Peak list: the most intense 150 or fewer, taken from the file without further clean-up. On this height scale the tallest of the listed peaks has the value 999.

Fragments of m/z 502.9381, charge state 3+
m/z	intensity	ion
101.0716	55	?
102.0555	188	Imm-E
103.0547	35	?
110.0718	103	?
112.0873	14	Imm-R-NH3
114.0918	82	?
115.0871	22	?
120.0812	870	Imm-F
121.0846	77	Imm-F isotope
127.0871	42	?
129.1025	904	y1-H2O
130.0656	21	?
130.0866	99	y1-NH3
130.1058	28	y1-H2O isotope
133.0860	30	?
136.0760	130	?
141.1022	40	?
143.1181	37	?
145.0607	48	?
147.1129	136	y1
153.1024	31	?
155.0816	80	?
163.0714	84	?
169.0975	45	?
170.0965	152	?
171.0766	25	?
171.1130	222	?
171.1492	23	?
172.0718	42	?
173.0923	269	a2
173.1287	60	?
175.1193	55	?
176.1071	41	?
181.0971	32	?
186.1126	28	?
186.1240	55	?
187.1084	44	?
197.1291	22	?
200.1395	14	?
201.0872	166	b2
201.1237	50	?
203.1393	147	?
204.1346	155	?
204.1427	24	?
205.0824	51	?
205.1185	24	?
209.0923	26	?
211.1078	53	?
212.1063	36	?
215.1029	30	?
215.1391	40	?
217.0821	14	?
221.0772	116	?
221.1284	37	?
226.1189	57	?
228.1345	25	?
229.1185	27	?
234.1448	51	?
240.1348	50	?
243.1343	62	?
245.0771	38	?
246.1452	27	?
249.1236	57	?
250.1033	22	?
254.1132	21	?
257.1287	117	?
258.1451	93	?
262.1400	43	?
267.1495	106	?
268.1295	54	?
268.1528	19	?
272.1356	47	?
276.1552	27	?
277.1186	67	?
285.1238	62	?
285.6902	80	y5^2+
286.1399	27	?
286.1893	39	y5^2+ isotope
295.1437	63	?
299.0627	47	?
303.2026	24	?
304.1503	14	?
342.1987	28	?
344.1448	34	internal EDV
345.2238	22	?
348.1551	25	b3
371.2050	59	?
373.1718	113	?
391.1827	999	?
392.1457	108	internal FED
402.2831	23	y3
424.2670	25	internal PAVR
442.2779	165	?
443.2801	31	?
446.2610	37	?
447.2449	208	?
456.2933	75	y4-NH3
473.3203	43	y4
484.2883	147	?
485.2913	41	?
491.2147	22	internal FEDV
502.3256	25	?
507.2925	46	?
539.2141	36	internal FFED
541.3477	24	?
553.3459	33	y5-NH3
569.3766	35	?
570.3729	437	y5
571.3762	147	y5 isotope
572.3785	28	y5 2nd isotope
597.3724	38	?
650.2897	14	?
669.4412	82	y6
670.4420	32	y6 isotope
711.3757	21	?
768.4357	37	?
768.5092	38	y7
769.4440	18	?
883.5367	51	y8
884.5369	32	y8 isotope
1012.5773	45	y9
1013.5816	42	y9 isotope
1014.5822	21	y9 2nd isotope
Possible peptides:
#1 AEFFEDVVPAVRK - 99%
Mods: none | Calculated monoisotopic mass: 1505.7878 Da | Precursor mass error: +3.1 ppm | Backbone bonds with an ion: 10 of 12 | Observed mass: 1505.792 Da | Order not shown by the fragments: A1-E2, V11-R12

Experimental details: The biological source of the sample is Equus caballus. Sample conditions: material: synovial fluid; extract: ProteoMiner depleted. The proteins underwent trypsin digestion. MS instrument: Q Exactive.